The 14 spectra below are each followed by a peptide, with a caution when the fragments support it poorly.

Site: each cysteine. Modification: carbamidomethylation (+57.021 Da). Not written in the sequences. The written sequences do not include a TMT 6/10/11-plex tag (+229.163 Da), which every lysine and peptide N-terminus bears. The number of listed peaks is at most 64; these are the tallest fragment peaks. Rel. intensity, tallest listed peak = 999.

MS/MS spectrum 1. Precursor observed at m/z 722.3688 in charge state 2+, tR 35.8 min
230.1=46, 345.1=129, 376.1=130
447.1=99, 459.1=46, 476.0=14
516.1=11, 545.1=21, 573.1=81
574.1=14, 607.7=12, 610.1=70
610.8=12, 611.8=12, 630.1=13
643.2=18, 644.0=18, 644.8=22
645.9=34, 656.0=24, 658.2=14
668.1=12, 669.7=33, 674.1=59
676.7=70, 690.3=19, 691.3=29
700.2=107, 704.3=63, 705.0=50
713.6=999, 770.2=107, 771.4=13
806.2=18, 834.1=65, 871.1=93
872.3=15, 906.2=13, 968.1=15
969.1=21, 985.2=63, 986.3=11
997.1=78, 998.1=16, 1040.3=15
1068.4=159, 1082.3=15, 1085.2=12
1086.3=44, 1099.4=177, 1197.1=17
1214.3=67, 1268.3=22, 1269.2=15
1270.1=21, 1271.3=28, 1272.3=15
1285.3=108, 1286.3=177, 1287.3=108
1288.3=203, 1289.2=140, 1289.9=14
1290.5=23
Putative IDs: {"DNNTCYAK": "99%"}
Modifications: only the fixed ones; Calculated mass: 1442.7230 Da; Mass error: +0.1 ppm; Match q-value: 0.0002; Residues whose order the peaks leave open: none
Ions assigned: {"376.1": "y1+", "447.1": "y2+", "610.1": "y3+", "770.2": "y4+", "871.1": "y5+", "985.2": "y6+", "1099.4": "y7+", "345.1": "b1+", "459.1": "b2+", "573.1": "b3+", "674.1": "b4+", "834.1": "b5+", "997.1": "b6+", "1068.4": "b7+", "656.0": "b4-H2O+", "545.1": "a3+", "713.6": "precursor-H2O++", "574.1": "b3+ 13C", "986.3": "y6+ 13C", "998.1": "b6+ 13C"}

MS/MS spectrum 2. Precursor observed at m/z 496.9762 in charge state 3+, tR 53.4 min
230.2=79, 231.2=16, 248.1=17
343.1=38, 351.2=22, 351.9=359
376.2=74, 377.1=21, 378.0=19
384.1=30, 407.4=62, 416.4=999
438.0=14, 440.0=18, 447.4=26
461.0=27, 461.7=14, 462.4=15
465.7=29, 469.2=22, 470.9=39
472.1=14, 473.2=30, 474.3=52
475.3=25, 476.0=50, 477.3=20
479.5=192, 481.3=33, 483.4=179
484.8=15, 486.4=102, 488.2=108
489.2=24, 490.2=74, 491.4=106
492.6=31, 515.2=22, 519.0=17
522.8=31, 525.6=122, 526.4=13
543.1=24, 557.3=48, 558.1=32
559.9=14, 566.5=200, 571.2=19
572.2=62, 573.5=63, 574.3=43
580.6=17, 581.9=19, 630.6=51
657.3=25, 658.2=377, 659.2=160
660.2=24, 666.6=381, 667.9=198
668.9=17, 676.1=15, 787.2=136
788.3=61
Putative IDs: {"LSLDELGRK": "65%", "LTVDEAVRK": "20%"}
Another sequence also explains some of the peaks.
Ions assigned under the best match: {"376.2": "y1+", "351.9": "y4++", "416.4": "y5++", "343.1": "b1+", "543.1": "b3+", "658.2": "b4+", "787.2": "b5+", "479.5": "b7++", "557.3": "b8++", "377.1": "y1+ 13C", "659.2": "b4+ 13C", "788.3": "b5+ 13C"}

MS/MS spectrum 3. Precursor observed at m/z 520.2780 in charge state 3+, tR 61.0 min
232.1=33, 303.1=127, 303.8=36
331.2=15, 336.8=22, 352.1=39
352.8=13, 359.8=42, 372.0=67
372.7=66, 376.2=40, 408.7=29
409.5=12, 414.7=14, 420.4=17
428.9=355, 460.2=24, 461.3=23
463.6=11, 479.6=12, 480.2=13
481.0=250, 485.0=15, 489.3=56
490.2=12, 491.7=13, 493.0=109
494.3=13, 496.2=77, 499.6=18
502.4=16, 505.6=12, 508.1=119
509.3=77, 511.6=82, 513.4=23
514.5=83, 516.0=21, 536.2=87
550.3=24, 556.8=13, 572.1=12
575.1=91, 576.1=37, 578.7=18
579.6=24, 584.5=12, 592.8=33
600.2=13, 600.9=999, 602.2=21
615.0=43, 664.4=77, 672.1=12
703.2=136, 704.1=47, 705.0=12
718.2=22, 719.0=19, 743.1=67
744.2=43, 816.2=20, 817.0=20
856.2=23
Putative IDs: {"AAWNALQDEVGR": "90%"}
Modifications: only the fixed ones; Calculated mass: 1557.8102 Da; Mass error: +1.2 ppm; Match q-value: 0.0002; Residues whose order the peaks leave open: A1-A2, W3-A5, E9-V10, G11-R12
Ions assigned: {"232.1": "y2+", "460.2": "y4+", "575.1": "y5+", "703.2": "y6+", "352.1": "y6++", "816.2": "y7+", "408.7": "y7++", "372.0": "b2+", "743.1": "b5+", "856.2": "b6+", "428.9": "b6++", "493.0": "b7++", "550.3": "b8++", "514.5": "precursor-H2O+++", "576.1": "y5+ 13C", "704.1": "y6+ 13C"}

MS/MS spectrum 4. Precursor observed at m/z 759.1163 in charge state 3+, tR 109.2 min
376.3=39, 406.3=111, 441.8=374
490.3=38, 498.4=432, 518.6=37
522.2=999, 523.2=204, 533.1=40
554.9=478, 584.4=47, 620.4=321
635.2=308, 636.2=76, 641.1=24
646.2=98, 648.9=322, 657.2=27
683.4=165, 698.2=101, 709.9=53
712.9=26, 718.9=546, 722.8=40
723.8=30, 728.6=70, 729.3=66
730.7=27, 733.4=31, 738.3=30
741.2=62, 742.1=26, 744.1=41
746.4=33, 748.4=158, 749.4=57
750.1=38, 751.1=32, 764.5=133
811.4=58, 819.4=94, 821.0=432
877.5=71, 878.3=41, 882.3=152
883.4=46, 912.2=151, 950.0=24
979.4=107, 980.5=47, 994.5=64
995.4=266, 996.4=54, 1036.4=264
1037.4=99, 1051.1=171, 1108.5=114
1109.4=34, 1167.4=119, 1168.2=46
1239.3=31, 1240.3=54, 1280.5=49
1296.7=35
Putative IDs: {"IVQQIAILMGCAILPHLR": "99%"}
Modifications: only the fixed ones; Calculated mass: 2274.3271 Da; Mass error: -0.0 ppm; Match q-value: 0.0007; Residues whose order the peaks leave open: I1-Q4, P15-H16
Ions assigned: {"522.2": "y4+", "635.2": "y5+", "748.4": "y6+", "819.4": "y7+", "979.4": "y8+", "1036.4": "y9+", "518.6": "y9++", "1167.4": "y10+", "584.4": "y10++", "1280.5": "y11+", "698.2": "b4+", "811.4": "b5+", "406.3": "b5++", "882.3": "b6+", "441.8": "b6++", "995.4": "b7+", "498.4": "b7++", "1108.5": "b8+", "554.9": "b8++", "620.4": "b9++", "1296.7": "b10+", "648.9": "b10++", "764.5": "b12++", "821.0": "b13++", "877.5": "b14++", "994.5": "b16++", "1051.1": "b17++", "523.2": "y4+ 13C", "636.2": "y5+ 13C", "749.4": "y6+ 13C", "883.4": "b6+ 13C", "980.5": "y8+ 13C", "996.4": "b7+ 13C", "1037.4": "y9+ 13C", "1109.4": "b8+ 13C", "1168.2": "y10+ 13C"}

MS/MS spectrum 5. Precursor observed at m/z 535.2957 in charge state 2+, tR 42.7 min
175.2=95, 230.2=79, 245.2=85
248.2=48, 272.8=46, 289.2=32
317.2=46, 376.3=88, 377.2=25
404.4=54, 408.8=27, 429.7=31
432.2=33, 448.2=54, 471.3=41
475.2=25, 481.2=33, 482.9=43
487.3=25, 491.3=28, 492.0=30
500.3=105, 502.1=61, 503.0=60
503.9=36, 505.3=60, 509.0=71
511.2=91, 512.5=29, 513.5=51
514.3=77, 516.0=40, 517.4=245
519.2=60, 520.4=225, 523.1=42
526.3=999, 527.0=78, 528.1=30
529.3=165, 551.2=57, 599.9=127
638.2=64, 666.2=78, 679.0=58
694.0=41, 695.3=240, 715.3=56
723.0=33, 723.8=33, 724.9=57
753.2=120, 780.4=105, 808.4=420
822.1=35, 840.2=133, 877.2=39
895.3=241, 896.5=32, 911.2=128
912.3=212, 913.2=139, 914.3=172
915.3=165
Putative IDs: {"SSFSGISR": "99%"}
Modifications: only the fixed ones; Calculated mass: 1068.5767 Da; Mass error: +0.2 ppm; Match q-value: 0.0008; Residues whose order the peaks leave open: none
Ions assigned: {"175.2": "y1+", "432.2": "y4+", "519.2": "y5+", "666.2": "y6+", "753.2": "y7+", "317.2": "b1+", "551.2": "b3+", "638.2": "b4+", "695.3": "b5+", "808.4": "b6+", "895.3": "b7+", "245.2": "y2-NH3+", "289.2": "a1+", "376.3": "a2+", "780.4": "a6+", "526.3": "precursor-H2O++", "896.5": "b7+ 13C"}

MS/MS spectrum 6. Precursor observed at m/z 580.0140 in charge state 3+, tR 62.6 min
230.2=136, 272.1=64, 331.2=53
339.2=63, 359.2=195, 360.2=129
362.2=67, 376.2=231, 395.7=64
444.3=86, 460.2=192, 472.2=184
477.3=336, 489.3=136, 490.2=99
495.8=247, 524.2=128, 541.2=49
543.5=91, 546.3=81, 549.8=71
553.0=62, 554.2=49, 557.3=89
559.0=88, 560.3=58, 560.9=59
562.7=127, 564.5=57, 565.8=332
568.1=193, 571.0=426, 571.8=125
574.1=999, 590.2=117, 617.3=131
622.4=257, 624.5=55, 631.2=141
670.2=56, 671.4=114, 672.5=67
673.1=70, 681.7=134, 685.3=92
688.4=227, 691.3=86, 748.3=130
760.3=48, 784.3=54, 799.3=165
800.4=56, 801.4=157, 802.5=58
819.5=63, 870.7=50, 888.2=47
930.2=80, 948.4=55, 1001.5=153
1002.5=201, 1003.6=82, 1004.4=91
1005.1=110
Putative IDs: {"VNPHLEAGTLTK": "99%"}
Modifications: only the fixed ones; Calculated mass: 1737.0191 Da; Mass error: +0.6 ppm; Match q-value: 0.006; Residues whose order the peaks leave open: V1-H4, T9-L10
Ions assigned: {"376.2": "y1+", "477.3": "y2+", "691.3": "y4+", "748.3": "y5+", "819.5": "y6+", "948.4": "y7+", "339.2": "b4++", "395.7": "b5++", "495.8": "b7++", "524.2": "b8++", "631.2": "b10++", "359.2": "y1-NH3+", "565.8": "b9-H2O++", "622.4": "b10-H2O++", "460.2": "b6++ or y2-NH3+", "574.1": "precursor-H2O+++"}

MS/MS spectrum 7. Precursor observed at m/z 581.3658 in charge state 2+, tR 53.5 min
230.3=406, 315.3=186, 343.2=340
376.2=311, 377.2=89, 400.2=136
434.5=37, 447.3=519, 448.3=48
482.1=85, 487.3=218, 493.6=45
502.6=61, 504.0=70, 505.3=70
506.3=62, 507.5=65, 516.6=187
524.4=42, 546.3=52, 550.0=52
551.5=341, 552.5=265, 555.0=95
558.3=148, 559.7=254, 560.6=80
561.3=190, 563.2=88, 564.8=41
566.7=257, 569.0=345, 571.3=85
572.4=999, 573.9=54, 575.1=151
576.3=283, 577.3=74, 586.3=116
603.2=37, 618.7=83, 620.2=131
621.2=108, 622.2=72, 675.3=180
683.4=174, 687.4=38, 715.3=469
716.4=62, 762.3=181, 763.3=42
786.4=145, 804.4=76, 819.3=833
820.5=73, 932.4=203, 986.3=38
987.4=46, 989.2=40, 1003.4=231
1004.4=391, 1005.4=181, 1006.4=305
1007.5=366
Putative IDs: {"IGSVEAK": "99%"}
Modifications: only the fixed ones; Calculated mass: 1160.7171 Da; Mass error: -0.0 ppm; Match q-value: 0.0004; Residues whose order the peaks leave open: none
Ions assigned: {"376.2": "y1+", "447.3": "y2+", "576.3": "y3+", "675.3": "y4+", "762.3": "y5+", "819.3": "y6+", "343.2": "b1+", "400.2": "b2+", "487.3": "b3+", "586.3": "b4+", "715.3": "b5+", "786.4": "b6+", "315.3": "a1+", "687.4": "a5+", "558.3": "y3-H2O+ or a4+", "572.4": "precursor-H2O++", "377.2": "y1+ 13C", "448.3": "y2+ 13C", "577.3": "y3+ 13C", "716.4": "b5+ 13C", "763.3": "y5+ 13C", "820.5": "y6+ 13C"}

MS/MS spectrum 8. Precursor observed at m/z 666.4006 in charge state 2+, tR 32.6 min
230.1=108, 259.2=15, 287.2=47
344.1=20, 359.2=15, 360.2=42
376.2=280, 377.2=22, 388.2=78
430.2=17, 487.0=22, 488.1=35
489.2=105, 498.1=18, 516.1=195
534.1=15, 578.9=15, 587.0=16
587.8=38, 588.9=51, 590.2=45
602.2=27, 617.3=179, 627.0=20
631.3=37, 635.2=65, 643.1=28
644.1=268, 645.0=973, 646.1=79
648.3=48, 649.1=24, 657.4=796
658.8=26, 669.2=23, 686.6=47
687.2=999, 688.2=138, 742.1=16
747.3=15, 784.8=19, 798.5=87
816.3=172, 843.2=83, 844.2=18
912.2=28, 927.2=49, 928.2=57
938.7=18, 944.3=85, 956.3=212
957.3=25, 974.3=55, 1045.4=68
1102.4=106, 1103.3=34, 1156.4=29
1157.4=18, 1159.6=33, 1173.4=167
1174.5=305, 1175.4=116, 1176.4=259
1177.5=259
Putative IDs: {"GTQEPTLK": "99%"}
Modifications: only the fixed ones; Calculated mass: 1330.7862 Da; Mass error: +0.3 ppm; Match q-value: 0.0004; Residues whose order the peaks leave open: none
Ions assigned: {"376.2": "y1+", "489.2": "y2+", "590.2": "y3+", "687.2": "y4+", "344.1": "y4++", "816.3": "y5+", "944.3": "y6+", "1045.4": "y7+", "388.2": "b2+", "516.1": "b3+", "645.0": "b4+", "843.2": "b6+", "956.3": "b7+", "669.2": "y4-H2O+", "498.1": "b3-H2O+", "360.2": "a2+", "488.1": "a3+", "928.2": "a7+", "657.4": "precursor-H2O++", "377.2": "y1+ 13C", "646.1": "b4+ 13C", "688.2": "y4+ 13C", "844.2": "b6+ 13C", "957.3": "b7+ 13C"}

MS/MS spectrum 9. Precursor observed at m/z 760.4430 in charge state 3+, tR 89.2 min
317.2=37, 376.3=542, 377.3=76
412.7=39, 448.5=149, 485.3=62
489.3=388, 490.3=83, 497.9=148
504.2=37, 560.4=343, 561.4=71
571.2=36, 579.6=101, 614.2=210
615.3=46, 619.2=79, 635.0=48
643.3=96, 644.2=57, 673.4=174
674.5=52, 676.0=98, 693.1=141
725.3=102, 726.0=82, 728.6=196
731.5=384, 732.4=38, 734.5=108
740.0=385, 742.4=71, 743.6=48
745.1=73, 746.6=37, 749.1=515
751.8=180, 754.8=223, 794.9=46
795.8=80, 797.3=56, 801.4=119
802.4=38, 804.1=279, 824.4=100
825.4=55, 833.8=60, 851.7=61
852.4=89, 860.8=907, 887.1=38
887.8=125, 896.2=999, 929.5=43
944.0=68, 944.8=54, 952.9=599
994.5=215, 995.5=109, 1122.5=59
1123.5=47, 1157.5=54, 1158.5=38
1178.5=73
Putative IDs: {"SPAEPIAVQNNQQLALK": "99%"}
Modifications: only the fixed ones; Calculated mass: 2278.3051 Da; Mass error: +0.9 ppm; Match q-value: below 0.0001; Residues whose order the peaks leave open: P2-A3, P5-I6, A7-V8
Ions assigned: {"376.3": "y1+", "489.3": "y2+", "560.4": "y3+", "673.4": "y4+", "801.4": "y5+", "929.5": "y6+", "1157.5": "y8+", "579.6": "y8++", "643.3": "y9++", "728.6": "y11++", "317.2": "b1+", "485.3": "b3+", "614.2": "b4+", "824.4": "b6+", "994.5": "b8+", "497.9": "b8++", "1122.5": "b9+", "676.0": "b11++", "740.0": "b12++", "804.1": "b13++", "860.8": "b14++", "896.2": "b15++", "952.9": "b16++", "794.9": "b13-H2O++", "377.3": "y1+ 13C", "490.3": "y2+ 13C", "561.4": "y3+ 13C", "615.3": "b4+ 13C", "674.5": "y4+ 13C", "802.4": "y5+ 13C", "825.4": "b6+ 13C", "995.5": "b8+ 13C", "1123.5": "b9+ 13C", "1158.5": "y8+ 13C"}

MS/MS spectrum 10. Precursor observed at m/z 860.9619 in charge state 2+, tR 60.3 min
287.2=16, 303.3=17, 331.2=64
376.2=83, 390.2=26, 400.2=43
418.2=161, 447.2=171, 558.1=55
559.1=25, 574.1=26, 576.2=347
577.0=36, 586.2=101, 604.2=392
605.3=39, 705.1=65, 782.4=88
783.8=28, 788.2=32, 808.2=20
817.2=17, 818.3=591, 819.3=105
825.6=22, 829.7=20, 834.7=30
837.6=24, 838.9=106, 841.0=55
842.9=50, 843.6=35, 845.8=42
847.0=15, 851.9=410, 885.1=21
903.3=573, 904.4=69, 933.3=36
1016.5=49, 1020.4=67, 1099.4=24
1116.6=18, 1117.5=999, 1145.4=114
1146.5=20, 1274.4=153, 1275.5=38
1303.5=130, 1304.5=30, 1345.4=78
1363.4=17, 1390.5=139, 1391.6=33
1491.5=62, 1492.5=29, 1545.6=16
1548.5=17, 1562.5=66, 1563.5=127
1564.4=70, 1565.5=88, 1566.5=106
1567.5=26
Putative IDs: {"TSWPSDLEEAK": "99%"}
Modifications: only the fixed ones; Calculated mass: 1719.9085 Da; Mass error: +0.4 ppm; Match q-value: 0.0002; Residues whose order the peaks leave open: none
Ions assigned: {"376.2": "y1+", "447.2": "y2+", "705.1": "y4+", "818.3": "y5+", "933.3": "y6+", "1020.4": "y7+", "1117.5": "y8+", "1303.5": "y9+", "1390.5": "y10+", "418.2": "b2+", "604.2": "b3+", "788.2": "b5+", "903.3": "b6+", "1145.4": "b8+", "1274.4": "b9+", "1345.4": "b10+", "558.1": "y3-H2O+", "1099.4": "y8-H2O+", "400.2": "b2-H2O+", "586.2": "b3-H2O+", "390.2": "a2+", "576.2": "y3+ or a3+", "851.9": "precursor-H2O++", "605.3": "b3+ 13C", "819.3": "y5+ 13C", "904.4": "b6+ 13C", "1146.5": "b8+ 13C", "1275.5": "b9+ 13C", "1304.5": "y9+ 13C", "1391.6": "y10+ 13C"}

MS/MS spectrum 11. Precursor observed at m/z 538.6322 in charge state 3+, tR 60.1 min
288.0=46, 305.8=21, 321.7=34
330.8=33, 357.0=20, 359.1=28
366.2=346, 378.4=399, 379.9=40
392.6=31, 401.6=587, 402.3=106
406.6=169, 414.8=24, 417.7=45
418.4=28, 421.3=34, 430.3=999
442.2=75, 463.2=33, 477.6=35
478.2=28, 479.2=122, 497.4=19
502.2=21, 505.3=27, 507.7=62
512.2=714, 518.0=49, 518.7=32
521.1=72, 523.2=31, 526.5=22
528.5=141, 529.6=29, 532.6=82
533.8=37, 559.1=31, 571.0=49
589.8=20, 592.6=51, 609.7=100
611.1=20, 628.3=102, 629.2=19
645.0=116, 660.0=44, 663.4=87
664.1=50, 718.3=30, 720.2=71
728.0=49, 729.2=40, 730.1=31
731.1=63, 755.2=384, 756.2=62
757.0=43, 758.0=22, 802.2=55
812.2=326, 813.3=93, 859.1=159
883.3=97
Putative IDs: {"GSAGSAAAGPVEAAIR": "99%"}
Modifications: only the fixed ones; Calculated mass: 1612.8736 Da; Mass error: +0.7 ppm; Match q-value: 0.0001; Residues whose order the peaks leave open: G1-G4, S5-A6, E12-A13, I15-R16
Ions assigned: {"288.0": "y2+", "359.1": "y3+", "559.1": "y5+", "755.2": "y7+", "378.4": "y7++", "812.2": "y8+", "406.6": "y8++", "883.3": "y9+", "477.6": "y10++", "502.2": "b4+", "660.0": "b6+", "731.1": "b7+", "366.2": "b7++", "802.2": "b8+", "401.6": "b8++", "859.1": "b9+", "479.2": "b10++", "528.5": "b11++", "628.3": "b13++", "430.3": "b9++ or y4+", "532.6": "precursor-H2O+++", "756.2": "y7+ 13C", "813.3": "y8+ 13C"}

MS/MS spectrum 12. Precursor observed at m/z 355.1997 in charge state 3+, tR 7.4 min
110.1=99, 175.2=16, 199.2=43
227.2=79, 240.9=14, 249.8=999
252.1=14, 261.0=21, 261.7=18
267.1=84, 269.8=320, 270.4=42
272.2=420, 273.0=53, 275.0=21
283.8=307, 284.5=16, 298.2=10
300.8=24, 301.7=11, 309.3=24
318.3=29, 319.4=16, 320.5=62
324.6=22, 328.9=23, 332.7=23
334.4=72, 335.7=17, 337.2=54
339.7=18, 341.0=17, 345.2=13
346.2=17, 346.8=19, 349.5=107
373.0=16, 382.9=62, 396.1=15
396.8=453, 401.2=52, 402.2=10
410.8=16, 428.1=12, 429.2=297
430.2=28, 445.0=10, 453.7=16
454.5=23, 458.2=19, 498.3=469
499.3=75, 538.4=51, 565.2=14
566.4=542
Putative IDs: {"AQHPEPR": "99%"}
Modifications: only the fixed ones; Calculated mass: 1062.5773 Da; Mass error: -0.1 ppm; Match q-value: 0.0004; Residues whose order the peaks leave open: A1-Q2, P6-R7
Ions assigned: {"272.2": "y2+", "401.2": "y3+", "498.3": "y4+", "249.8": "y4++", "318.3": "y5++", "429.2": "b2+", "566.4": "b3+", "283.8": "b3++", "396.8": "b5++", "538.4": "a3+", "349.5": "precursor-H2O+++", "110.1": "immonium H", "402.2": "y3+ 13C", "430.2": "b2+ 13C", "499.3": "y4+ 13C"}

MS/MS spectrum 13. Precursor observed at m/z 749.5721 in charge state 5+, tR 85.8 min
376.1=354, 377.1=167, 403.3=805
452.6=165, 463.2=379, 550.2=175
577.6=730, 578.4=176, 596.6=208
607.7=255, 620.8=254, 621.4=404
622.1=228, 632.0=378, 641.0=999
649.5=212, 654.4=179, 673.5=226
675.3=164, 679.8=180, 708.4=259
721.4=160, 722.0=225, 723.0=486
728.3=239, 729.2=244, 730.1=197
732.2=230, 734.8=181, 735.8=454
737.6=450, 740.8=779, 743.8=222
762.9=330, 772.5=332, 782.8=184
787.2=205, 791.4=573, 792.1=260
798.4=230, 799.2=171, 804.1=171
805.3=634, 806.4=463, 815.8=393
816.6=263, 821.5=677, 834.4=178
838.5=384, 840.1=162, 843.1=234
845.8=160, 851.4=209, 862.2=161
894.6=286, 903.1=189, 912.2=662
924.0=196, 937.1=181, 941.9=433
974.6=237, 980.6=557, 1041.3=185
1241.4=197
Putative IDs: {"FPTSTYDLSGPEGPGPFEASQSAESAVPASSSK": "90%"}
Modifications: only the fixed ones; Calculated mass: 3742.8256 Da; Mass error: -0.4 ppm; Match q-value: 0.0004; Residues whose order the peaks leave open: F1-D7, L8-Q21, A23-V27, A29-S30
Ions assigned: {"376.1": "y1+", "463.2": "y2+", "550.2": "y3+", "708.4": "y5+", "805.3": "y6+", "403.3": "y6++", "632.0": "y11++", "675.3": "y12++", "1041.3": "b7+", "1241.4": "b9+ or b22++"}

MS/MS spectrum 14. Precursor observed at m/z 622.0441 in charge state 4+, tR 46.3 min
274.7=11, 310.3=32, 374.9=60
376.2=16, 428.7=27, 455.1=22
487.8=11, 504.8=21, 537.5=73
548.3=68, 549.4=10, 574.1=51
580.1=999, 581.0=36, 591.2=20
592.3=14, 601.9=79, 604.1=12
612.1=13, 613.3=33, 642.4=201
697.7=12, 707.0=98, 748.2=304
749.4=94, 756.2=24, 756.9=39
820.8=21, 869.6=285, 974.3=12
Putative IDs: {"SCAAEPEVEPEAHEGDGDK": "90%"}
Modifications: only the fixed ones; Calculated mass: 2484.1480 Da; Mass error: -0.3 ppm; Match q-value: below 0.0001; Residues whose order the peaks leave open: S1-E5, P10-K19
Ions assigned: {"642.4": "y10++", "428.7": "y10+++", "707.0": "y11++", "756.9": "y12++", "504.8": "y12+++", "820.8": "y13++", "869.6": "y14++", "580.1": "y14+++", "748.2": "b5+", "601.9": "b9++", "591.2": "a4+", "749.4": "b5+ 13C"}

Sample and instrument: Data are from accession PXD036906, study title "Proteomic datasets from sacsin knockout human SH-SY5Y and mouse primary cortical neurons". Sample source (organism): Mus musculus. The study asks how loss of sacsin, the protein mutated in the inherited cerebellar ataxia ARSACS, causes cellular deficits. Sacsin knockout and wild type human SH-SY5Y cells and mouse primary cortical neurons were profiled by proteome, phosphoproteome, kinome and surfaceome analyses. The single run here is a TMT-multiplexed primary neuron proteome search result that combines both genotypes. The protein sample was treated with trypsin for digestion. How were the ions fragmented? By CID. The fragment scans are low resolution (about ±0.5 m/z).